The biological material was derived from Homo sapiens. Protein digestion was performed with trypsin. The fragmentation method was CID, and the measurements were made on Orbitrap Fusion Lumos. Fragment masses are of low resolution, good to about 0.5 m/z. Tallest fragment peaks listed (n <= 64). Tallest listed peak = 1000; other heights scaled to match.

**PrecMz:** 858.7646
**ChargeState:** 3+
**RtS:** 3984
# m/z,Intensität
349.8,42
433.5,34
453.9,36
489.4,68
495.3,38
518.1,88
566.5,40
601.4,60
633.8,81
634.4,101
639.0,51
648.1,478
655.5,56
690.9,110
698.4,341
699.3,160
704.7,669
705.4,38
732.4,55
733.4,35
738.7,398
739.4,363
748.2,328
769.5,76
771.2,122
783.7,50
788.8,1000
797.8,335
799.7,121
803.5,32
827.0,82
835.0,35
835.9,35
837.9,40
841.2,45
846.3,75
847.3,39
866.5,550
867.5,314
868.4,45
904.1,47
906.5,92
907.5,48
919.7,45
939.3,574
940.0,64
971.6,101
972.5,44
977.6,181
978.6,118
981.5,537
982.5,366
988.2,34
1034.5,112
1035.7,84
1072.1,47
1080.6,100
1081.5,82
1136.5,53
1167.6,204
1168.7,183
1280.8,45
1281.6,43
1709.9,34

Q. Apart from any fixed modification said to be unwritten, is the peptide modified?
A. Yes, record a TMT 6/10/11-plex tag on the N-terminus.

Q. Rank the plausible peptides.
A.
1. (+229.16)-QHGGEPAAGPYLSVDPAPPAEER, probability 99%

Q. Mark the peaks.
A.
* 349.8 = y6^2
* 453.9 = b7^2
* 489.4 = b8^2
* 495.3 = b2
* 518.1 = b9^2
* 566.5 = b10^2
* 601.4 = y5
* 639.0 = b11-H2O^2
* 648.1 = b11^2
* 698.4 = y6
* 699.3 = y6 iso1
* 704.7 = b12^2
* 748.2 = b13^2
* 769.5 = y7
* 771.2 = y14^2
* 797.8 = b14^2
* 799.7 = y15^2
* 835.0 = y16^2
* 866.5 = y8
* 867.5 = y8 iso1
* 906.5 = b7
* 907.5 = b7 iso1
* 939.3 = b17^2
* 977.6 = b8
* 978.6 = b8 iso1
* 981.5 = y9
* 982.5 = y9 iso1
* 1034.5 = b9
* 1035.7 = b9 iso1
* 1080.6 = y10
* 1081.5 = y10 iso1
* 1167.6 = y11
* 1168.7 = y11 iso1
* 1280.8 = y12
* 1281.6 = y12 iso1